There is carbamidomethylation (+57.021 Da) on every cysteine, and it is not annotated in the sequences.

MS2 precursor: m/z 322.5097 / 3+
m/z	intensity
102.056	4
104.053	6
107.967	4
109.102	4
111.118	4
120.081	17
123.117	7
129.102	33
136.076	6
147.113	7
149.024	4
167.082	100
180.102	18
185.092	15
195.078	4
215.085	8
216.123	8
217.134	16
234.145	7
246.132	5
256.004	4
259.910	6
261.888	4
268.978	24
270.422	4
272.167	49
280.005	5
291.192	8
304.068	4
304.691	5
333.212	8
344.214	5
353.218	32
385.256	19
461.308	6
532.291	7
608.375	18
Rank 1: EMPFKVSK [0.99]
Modifications: none; Theoretical neutral mass: 964.5052 Da; Intensity explained: 31%; Cleavages seen: 6 of 7; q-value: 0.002; Observed mass: 964.507 Da; Residues whose order the peaks leave open: E1-M2
Annotated peaks:
102.056	4	a1
104.053	6	imm(M)
107.967	4	none
109.102	4	none
111.118	4	none
120.081	17	imm(F)
123.117	7	none
129.102	33	y1-H2O
136.076	6	none
147.113	7	y1
149.024	4	none
167.082	100	none
180.102	18	none
185.092	15	none
195.078	4	none
215.085	8	none
216.123	8	none
217.134	16	none
234.145	7	y2
246.132	5	none
256.004	4	none
259.910	6	none
261.888	4	none
268.978	24	none
270.422	4	none
272.167	49	none
280.005	5	none
291.192	8	none
304.068	4	none
304.691	5	y5++
333.212	8	y3
344.214	5	y6-H2O++
353.218	32	y6++
385.256	19	none
461.308	6	y4
532.291	7	none
608.375	18	y5

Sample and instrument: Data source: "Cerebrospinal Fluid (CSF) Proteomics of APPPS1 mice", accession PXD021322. Species sampled: Mus musculus. Sample conditions: material: cerebrospinal fluid; time: adult. Peptides were generated by digestion with trypsin. Instrument: Q Exactive, HCD.